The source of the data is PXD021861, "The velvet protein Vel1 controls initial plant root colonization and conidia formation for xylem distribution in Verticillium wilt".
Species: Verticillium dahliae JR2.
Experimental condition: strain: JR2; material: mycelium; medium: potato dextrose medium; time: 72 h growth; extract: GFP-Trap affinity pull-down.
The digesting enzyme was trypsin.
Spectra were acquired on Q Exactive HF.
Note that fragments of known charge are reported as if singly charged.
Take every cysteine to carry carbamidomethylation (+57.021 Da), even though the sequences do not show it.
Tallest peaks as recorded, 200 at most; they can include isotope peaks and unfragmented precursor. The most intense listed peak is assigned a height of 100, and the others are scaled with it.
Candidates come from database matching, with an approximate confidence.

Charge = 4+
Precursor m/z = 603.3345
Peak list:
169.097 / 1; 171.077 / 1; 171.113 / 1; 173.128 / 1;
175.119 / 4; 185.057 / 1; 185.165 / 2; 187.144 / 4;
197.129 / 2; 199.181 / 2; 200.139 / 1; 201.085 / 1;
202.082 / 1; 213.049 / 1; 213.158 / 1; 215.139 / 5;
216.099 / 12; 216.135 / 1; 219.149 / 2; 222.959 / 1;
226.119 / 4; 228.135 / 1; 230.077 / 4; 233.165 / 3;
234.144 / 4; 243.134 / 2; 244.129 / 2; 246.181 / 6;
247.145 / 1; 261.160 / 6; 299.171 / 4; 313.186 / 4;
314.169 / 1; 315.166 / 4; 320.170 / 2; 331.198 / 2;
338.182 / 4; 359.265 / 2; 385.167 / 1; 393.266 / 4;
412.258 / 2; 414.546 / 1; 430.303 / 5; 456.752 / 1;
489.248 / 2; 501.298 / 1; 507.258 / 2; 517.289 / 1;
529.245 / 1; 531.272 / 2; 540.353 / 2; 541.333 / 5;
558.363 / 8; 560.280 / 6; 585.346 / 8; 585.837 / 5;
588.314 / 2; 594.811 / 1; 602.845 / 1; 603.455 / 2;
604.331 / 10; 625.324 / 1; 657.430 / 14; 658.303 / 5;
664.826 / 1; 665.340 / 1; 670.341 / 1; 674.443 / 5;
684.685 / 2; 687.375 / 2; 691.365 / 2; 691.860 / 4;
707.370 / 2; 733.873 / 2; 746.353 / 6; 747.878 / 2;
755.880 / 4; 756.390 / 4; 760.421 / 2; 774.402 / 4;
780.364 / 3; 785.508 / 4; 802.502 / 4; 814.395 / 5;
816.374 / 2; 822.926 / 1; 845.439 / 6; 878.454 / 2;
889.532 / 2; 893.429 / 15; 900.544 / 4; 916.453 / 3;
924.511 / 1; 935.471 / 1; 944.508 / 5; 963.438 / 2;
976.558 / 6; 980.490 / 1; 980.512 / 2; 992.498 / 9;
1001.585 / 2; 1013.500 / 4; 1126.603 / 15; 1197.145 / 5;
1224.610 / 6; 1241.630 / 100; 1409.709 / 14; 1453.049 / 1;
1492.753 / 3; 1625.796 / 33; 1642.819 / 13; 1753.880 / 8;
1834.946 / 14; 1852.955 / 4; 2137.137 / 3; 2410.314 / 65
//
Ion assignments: 169.097 [int PA]; 185.165 [int LV-CO]; 200.139 [int VQ-CO]; 213.158 [int LV]; 216.135 [int DK-CO]; 228.135 [int VQ]; 244.129 [int DK]; 246.181 [y2]; 299.171 [int VQA]; 313.186 [int QAL]; 359.265 [y3]; 393.266 [y7²⁺]; 412.258 [int VQAL]; 414.546 [b10³⁺]; 430.303 [y4]; 456.752 [b7²⁺]; 501.298 [y9²⁺]; 529.245 [b4-NH3]; 541.333 [y5-NH3]; 558.363 [y5]; 585.346 [y11²⁺]; 657.430 [y6]; 684.685 [b18³⁺]; 691.365 [y13-H2O²⁺]; 691.860 [y13-NH3²⁺]; 755.880 [b13²⁺]; 756.390 [b6]; 785.508 [y7]; 900.544 [y8]; 924.511 [y17-NH3²⁺]; 1001.585 [y9]; 1126.603 [b9]; 1224.610 [b10-NH3]; 1241.630 [b10]; 1409.709 [b12]; 1492.753 [b13-H2O]; 1625.796 [b14]; 1753.880 [b15]; 1834.946 [b16-H2O]; 1852.955 [b16]; 2410.314 [prec]
Suggested sequence: YPERPLRVDDPATDKVQALVK - confident, 99%
Monoisotopic mass: 2409.3016 Da; Mass error: +3.0 ppm; Explained intensity: 60%; Bond coverage: 12 of 20; Taxon: Verticillium dahliae; Precursor neutral mass: 2409.309 Da